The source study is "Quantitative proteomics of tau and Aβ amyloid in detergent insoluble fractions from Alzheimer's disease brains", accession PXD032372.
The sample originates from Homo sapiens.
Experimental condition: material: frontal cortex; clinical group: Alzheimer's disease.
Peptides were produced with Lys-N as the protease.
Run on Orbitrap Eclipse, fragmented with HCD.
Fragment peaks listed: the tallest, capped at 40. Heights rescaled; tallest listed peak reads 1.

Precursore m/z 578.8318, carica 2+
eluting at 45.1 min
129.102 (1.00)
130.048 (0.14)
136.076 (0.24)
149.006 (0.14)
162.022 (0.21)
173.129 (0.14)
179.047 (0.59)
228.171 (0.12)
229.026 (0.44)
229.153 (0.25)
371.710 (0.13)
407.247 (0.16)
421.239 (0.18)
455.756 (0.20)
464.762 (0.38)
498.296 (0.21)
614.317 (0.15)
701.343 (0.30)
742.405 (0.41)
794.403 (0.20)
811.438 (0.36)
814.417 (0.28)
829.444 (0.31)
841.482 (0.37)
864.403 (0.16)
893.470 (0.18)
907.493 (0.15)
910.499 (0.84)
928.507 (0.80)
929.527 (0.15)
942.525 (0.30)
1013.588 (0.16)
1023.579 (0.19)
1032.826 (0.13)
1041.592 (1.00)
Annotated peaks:
m/z 229.153: y2 +LP
m/z 228.171: b2 +KV
m/z 742.405: b7
m/z 371.710: b7²⁺
m/z 841.482: b8 +V
m/z 421.239: b8²⁺
m/z 928.507: b9 +S
m/z 464.762: b9²⁺
m/z 1041.592: b10 +L
m/z 910.499: b9-H2O
m/z 455.756: b9-H2O²⁺
m/z 1023.579: b10-H2O
Sequences that fit:
- KVKGDVDVSLP [99%]
Formula: C51H89N13O17; Precursor error: -0.8 ppm; Share of listed intensity explained: 44%; Protein match: Neuroblast differentiation-associated protein AHNAK (AHNAK, Q09666)